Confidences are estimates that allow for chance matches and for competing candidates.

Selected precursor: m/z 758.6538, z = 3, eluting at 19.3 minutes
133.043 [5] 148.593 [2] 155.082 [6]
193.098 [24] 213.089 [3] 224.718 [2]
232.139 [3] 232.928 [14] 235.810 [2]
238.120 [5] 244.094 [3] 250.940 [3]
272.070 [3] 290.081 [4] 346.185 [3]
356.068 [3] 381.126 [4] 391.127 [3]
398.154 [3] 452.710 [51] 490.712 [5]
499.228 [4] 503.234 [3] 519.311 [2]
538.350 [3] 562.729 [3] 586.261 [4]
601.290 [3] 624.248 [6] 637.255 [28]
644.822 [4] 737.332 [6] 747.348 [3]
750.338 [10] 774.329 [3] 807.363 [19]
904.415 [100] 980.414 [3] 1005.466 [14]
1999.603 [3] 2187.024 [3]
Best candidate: (cam)-YC(cam)KDINEC(cam)ETPGIC(cam)MNGR (strong)
PTMs: carbamidomethylation on the N-terminus, carbamidomethylation on C2, carbamidomethylation on C8 and carbamidomethylation on C14 | Molecular formula: C90H144N28O33S4 | Theoretical neutral mass: 2272.9333 Da | Mass error: +2.7 ppm | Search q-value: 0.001 | Protein match: Fibrillin-1 (FBN1, P35555) | Measured neutral mass: 2272.940 Da | Residues whose order the peaks leave open: Y1-C2, K3-D4, N6-E7, C8-E9, C14-M15, G17-R18
Annotation:
133.043,Imm-C(cam)
155.082,internal PG
193.098,a1
232.139,y2
244.094,internal NE
272.070,internal EC(cam)-H2O
290.081,internal EC(cam)
346.185,y3
381.126,b2
391.127,internal C(cam)ET
452.710,y8²⁺
490.712,b7²⁺
503.234,y9²⁺
624.248,b4
637.255,y5
737.332,b5
750.338,y6
807.363,y7
904.415,y8
980.414,b7
1005.466,y9

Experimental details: Organism: Homo sapiens. Conditions of this sample: strain: HEK293T; material: recombinant protein purified from conditioned medium; genotype: POGLUT2 and POGLUT3 double knockout; protein: FBN1 N-terminal fragment. The peptides come from proteins digested with trypsin. Mass spectrometer Q Exactive, fragmentation HCD.